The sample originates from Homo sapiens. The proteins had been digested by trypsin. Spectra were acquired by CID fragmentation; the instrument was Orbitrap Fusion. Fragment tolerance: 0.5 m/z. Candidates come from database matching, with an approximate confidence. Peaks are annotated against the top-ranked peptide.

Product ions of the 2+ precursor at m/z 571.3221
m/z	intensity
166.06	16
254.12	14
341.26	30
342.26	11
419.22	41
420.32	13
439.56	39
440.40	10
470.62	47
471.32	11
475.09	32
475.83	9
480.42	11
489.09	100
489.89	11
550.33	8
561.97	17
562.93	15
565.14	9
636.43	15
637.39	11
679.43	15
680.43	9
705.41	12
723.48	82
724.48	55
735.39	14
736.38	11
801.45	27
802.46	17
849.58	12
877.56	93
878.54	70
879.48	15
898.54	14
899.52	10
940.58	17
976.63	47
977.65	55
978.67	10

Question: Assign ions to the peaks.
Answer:
489.09  b10^2
877.56  b9
723.48  b7
976.63  b10
419.22  y4
439.56  b9^2
341.26  b3
801.45  y8
166.06  y1
636.43  b6
705.41  b7-18

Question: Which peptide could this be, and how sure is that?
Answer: ALRPPTSPGVF
Probability correct: 99%